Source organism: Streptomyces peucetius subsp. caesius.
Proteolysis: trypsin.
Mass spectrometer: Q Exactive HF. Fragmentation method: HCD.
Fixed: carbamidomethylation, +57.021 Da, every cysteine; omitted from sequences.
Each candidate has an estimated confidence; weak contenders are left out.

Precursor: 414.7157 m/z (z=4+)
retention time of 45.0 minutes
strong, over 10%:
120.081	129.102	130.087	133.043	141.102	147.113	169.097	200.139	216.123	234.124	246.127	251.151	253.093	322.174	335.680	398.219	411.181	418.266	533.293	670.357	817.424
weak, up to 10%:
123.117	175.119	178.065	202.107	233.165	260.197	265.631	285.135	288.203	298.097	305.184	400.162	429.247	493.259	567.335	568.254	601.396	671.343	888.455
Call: FLHCLPAFHDLGTK (very high)
Formula: C77H114N20O19S
Calculated monoisotopic mass: 1654.8290 Da
Precursor error: +2.8 ppm
Bond coverage: 9 of 13
Taxon: Streptomyces peucetius
Order not shown by the fragments: F1-H3, C4-L5, G12-T13
Interpreted peaks: 120.081 is immonium F | 129.102 is y1-H2O | 130.087 is y1-NH3 | 133.043 is immonium C(cam) | 141.102 is PA-CO internal | 147.113 is y1 | 169.097 is PA internal | 233.165 is a2 | 251.151 is LH internal | 253.093 is HD internal | 285.135 is FH internal | 298.097 is HC internal | 305.184 is y3 | 335.680 is y6++ | 398.219 is b3 | 400.162 is FHD internal | 411.181 is LHC internal | 418.266 is y4 | 429.247 is LPAF internal | 493.259 is y9++ | 533.293 is y5 | 568.254 is PAFHD internal | 670.357 is y6 | 671.343 is b5 | 817.424 is y7 | 888.455 is y8